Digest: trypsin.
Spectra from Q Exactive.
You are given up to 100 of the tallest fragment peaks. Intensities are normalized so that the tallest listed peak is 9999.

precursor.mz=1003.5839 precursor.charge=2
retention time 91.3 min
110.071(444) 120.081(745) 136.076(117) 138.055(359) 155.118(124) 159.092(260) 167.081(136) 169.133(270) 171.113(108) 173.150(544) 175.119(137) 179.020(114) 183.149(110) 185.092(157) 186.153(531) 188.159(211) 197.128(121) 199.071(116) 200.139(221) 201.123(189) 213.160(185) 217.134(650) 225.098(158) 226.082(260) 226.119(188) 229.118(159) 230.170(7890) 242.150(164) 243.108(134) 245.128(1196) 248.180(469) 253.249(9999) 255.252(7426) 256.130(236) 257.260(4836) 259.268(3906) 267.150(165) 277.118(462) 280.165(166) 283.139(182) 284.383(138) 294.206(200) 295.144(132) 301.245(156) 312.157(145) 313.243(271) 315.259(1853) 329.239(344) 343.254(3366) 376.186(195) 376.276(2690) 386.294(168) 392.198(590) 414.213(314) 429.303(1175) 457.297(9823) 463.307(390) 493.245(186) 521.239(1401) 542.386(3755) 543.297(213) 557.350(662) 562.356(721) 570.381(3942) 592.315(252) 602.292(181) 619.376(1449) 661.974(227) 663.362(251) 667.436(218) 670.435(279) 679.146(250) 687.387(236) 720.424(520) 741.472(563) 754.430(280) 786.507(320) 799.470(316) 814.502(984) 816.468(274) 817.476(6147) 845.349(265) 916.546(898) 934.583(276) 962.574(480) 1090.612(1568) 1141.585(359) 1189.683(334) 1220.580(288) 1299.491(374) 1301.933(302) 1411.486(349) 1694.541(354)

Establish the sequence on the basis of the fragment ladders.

The precursor ion (m/z 1003.5839, charge 2+) has a neutral mass of 2005.153 Da.

y series (read from the C-terminus; start 19.018, water plus a proton):
y1 376.276: +357.258 = K(+229.16)
y2 562.356: +186.080 = W
y3 619.376: +57.020 = G
y4 720.424: +101.048 = T
y5 817.476: +97.052 = P
y6 916.546: +99.070 = V
Delta (MH+ - last y): 1089.61 = a gap, left open

Series: b; read from: N-terminus; start: a proton (1.007):
b1 343.254: +342.247 = L/I with the terminal +229.16
b2 457.297: +114.043 = N
b3 570.381: +113.084 = L/I
b4 667.436: +97.055 = P
b5 814.502: +147.066 = F
b7 1090.612: +276.110 = a mass that would fit E + F
b8 1189.683: +99.071 = V

So far the sequence reads [TMT6plex]-LNLPF[gap 276.110]VPTGWK[TMT6plex], with masses in place of the unread parts. L stands for leucine or isoleucine, which have the same mass.

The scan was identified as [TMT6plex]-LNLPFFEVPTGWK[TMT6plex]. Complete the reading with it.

FE weighs 276.111, for the gap of 276.110.
Whole peptide: calculated 2005.144 Da, measured 2005.153.

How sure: 0.99
Matched peaks: 120.08: immonium F, 159.09: immonium W, 169.13: int. VP-CO, 197.13: int. VP, 201.12: int. EV-CO, 217.13: int. PF-CO, 229.12: int. EV, 230.17: cleaved tag, 245.13: int. PF, 256.13: int. PTG, 267.15: int. FF-CO, 277.12: int. FE, 295.14: int. FF, 315.26: a1, 343.25: b1, 376.19: int. FEV, 376.28: y1, 392.20: int. PFF, 429.30: a2, 457.30: b2, 521.24: int. PFFE, 542.39: a3, 562.36: y2, 570.38: b3, 619.38: y3, 667.44: b4, 720.42: y4, 786.51: a5, 799.47: y5-H2O, 814.50: b5, 817.48: y5, 916.55: y6, 1090.61: b7, 1189.68: b8